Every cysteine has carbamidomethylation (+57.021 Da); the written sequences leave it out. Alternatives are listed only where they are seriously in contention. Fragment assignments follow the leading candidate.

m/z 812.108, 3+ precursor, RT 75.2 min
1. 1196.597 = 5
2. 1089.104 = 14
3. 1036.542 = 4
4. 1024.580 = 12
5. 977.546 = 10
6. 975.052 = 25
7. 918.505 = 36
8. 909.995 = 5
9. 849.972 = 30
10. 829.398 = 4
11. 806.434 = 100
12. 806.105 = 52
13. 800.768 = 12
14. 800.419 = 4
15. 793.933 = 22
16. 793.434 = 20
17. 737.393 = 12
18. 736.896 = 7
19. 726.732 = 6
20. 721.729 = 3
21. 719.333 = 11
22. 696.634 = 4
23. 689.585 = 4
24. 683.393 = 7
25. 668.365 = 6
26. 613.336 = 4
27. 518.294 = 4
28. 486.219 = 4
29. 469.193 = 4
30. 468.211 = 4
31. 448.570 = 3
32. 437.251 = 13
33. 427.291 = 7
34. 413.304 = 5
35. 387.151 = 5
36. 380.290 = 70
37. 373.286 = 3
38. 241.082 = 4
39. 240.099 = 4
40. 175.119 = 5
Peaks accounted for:
y1	175.119
y3	437.251
y11(2+)	668.365
y12(2+)	736.896
y13(2+)	793.434
y14(2+)	849.972
y15(2+)	918.505
y16(2+)	975.052
y17(2+)	1024.580
y17(3+)	683.393
y18(2+)	1089.104
b3	387.151
b4	486.219
y15-NH3(2+)	909.995
b2-H2O	240.099
b2-NH3	241.082
b4-H2O	468.211
b4-NH3	469.193
b6-NH3	719.333
precursor-H2O(3+)	806.105
precursor-NH3(3+)	806.434
y12(2+)+i	737.393
y13(2+)+i	793.933
Best match: QEEVLHILHGLGWTLRDYVR
Conf.: 99%
Modifications: none | Molecular formula: C111H172N32O30 | Share of listed intensity explained: 72% | Cleavages seen: 10 of 19 | Species: Homo sapiens

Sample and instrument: Material from Homo sapiens was analysed. Recorded for this sample: strain: U2OS; treatment: hydroxyurea; time: 2 h; extract: His10-SUMO-2 conjugate purification (denaturing). Protein cleavage by trypsin. Precursors were fragmented using HCD.